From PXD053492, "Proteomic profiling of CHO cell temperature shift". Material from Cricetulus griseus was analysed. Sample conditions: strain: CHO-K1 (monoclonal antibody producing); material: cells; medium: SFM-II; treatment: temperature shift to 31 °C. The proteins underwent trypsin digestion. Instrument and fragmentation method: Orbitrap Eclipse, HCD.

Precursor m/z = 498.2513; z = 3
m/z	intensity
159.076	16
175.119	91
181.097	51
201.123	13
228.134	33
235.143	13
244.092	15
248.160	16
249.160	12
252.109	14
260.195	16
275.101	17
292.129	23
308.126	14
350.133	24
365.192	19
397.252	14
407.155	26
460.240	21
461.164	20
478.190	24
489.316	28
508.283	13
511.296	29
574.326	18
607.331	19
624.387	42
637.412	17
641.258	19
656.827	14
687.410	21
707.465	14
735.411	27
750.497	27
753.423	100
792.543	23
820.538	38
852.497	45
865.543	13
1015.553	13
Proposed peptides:
- YQDAYVELNHIK: confident
Molecular formula: C68H101N17O21; Monoisotopic mass: 1491.7358 Da; Matched intensity: 54%; Bond coverage: 9 of 11; Residues the ladder does not order: Y1-Q2, I11-K12
Ions assigned: {"228.134": "int. LN", "244.092": "int. QD", "252.109": "int. NH", "260.195": "y2", "275.101": "b2-NH3", "292.129": "b2", "350.133": "int. DAY", "365.192": "int. LNH", "397.252": "y3", "407.155": "b3", "461.164": "b4-NH3", "478.190": "b4", "508.283": "y8 2+", "511.296": "y4", "624.387": "y5", "641.258": "b5", "656.827": "y11-NH3 2+", "735.411": "y6-H2O", "753.423": "y6", "852.497": "y7", "1015.553": "y8"}